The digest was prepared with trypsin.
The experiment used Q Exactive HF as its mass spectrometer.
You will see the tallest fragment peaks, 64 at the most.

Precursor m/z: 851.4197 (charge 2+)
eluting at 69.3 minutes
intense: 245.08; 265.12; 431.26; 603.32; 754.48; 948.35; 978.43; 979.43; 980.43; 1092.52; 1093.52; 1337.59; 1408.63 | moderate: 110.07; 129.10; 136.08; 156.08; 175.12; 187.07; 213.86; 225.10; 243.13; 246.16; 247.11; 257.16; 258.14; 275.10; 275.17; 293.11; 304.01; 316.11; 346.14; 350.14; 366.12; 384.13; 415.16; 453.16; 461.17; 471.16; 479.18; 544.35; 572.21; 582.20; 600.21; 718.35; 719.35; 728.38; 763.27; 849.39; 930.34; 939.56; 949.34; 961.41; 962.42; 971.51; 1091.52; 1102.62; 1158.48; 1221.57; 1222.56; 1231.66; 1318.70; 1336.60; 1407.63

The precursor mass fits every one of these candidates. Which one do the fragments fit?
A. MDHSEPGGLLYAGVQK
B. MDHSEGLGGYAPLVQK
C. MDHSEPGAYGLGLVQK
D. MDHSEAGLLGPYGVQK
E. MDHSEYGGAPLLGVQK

Choose E, MDHSEYGGAPLLGVQK. Matched b and y ions: 9 for A, 8 for B, 10 for C, 9 for D and 15 for E.

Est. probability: 99%
Fragment annotation:
immonium H: 110.07
y1-H2O: 129.10
immonium Y: 136.08
y2-H2O: 257.16
y2-NH3: 258.14
y2: 275.17
internal EYG: 350.14
b3-H2O: 366.12
b3: 384.13
y4: 431.26
b4-H2O: 453.16
b4: 471.16
y5: 544.35
a5: 572.21
b5-H2O: 582.20
b5: 600.21
y14++: 728.38
y7: 754.48
b6: 763.27
b9-H2O: 930.34
y10: 939.56
b9: 948.35
y11: 1102.62
b11: 1158.48
y12: 1231.66
y13: 1318.70
Likely interfering peptide: EYADEIEMDTQQAR (2+, m/z 849.87): y1 175.12, y2 246.16, b2 293.11, b4 479.18, y5 603.32, y6 718.35, y7 849.39, y8 978.43, y9 1091.52